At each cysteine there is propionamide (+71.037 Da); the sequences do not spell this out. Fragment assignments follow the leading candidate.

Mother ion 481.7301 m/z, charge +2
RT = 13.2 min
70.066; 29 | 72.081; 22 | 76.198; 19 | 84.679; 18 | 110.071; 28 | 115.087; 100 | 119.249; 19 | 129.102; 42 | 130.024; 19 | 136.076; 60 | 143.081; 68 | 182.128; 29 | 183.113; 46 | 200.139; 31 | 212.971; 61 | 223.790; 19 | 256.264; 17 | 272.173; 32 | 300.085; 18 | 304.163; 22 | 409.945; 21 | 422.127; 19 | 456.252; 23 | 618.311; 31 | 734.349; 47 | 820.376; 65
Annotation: 304.163 = y2 +ER | 618.311 = y5 +SNL | 820.376 = y7 +SD | 143.081 = b2 +AA | 115.087 = a2
Possible peptides: {"AASDSNLER": "90%"}
Elemental formula: C37H63N13O17 | Monoisotopic mass: 961.4465 Da | Precursor error: -0.9 ppm | Share of listed intensity explained: 32% | Cleavages seen: 3 of 8 | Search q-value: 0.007 | Precursor neutral mass: 961.446 Da | Residues whose order the peaks leave open: S3-D4, S5-L7, E8-R9

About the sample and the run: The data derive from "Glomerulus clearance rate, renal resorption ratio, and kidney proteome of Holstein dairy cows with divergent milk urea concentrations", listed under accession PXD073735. The sample analysed here came from Bos taurus. The sample: strain: German Holstein; material: kidney cortex and medulla; medium: total mixed ration, 15% crude protein. Protease used: trypsin. Instrument = Q Exactive HF.